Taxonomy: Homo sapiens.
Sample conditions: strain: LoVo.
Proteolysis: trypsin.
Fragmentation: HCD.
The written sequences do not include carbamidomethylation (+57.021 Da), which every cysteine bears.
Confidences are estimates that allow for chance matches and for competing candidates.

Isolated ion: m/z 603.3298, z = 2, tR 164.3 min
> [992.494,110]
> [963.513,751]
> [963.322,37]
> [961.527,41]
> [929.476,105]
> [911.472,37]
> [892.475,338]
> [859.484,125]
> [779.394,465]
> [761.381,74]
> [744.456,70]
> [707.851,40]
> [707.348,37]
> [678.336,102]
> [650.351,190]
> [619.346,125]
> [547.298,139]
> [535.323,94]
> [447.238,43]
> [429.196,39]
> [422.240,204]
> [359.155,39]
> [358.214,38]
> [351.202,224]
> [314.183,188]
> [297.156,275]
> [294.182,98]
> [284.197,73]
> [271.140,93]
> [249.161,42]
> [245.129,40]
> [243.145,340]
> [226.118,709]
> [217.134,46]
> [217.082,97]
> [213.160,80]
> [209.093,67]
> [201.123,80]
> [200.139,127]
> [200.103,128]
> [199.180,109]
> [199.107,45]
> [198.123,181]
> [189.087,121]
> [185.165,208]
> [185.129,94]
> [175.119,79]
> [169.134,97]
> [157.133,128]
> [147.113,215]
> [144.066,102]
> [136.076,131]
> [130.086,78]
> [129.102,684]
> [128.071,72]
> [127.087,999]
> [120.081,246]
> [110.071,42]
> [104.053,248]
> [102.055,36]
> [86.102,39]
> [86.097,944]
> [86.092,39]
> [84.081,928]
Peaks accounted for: 147.113 (y1 +K), 294.182 (y2 +F), 351.202 (y3 +G), 422.240 (y4 +A), 535.323 (y5 +L), 650.351 (y6 +D), 779.394 (y7 +E), 892.475 (y8 +L), 963.513 (y9 +A), 243.145 (b2 +[Carbamyl]-AK), 314.183 (b3 +A), 129.102 (y1-H2O), 130.086 (y1-NH3), 761.381 (y7-H2O), 226.118 (b2-NH3), 297.156 (b3-NH3), 157.133 (int AL-CO), 185.129 (int AL), 200.139 (int KA), 429.196 (int ALED), 84.081 (K-NH3 immonium), 86.097 (L/I immonium), 102.055 (E immonium), 120.081 (F immonium)
Peptide: [Carbamyl]-AKALEDLAGFK (confidence 0.99)
Modified residues: carbamylation on the N-terminus; Chemical formula: C54H88N14O17; Precursor error: -0.1 ppm; Explained intensity: 63%; Organism: Homo sapiens; Neutral mass: 1204.645 Da